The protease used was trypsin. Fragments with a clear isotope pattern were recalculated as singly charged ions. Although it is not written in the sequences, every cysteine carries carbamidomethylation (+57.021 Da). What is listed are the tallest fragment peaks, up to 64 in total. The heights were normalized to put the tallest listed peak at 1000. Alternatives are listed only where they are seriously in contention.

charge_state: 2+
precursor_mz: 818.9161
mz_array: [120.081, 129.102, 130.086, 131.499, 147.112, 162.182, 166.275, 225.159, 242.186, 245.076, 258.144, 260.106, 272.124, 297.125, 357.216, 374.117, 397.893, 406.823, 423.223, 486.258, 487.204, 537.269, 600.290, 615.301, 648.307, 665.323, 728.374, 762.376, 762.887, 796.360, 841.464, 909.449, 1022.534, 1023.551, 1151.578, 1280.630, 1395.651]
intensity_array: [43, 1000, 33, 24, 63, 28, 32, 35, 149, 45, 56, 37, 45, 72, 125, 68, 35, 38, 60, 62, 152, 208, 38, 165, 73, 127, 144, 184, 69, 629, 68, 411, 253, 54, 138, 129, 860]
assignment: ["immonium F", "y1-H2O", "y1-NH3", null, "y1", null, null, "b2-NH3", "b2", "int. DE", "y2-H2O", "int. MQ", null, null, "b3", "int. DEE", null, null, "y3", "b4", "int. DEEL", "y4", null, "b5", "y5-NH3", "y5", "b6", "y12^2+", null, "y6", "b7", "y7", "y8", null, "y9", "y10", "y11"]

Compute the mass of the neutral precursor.
1635.818 Da, the result of (m/z minus 1.00728) times 2.

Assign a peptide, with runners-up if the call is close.
LKDEELLMQNFEK
Confidence: almost certain

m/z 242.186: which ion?
Peak m/z 242.186 -> b2: the first 2 residues (LK), charge 1+.

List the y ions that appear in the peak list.
y1, y3, y4, y5, y6, y7, y8, y9, y10, y11 and y12.

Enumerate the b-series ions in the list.
b2, b3, b4, b5, b6 and b7.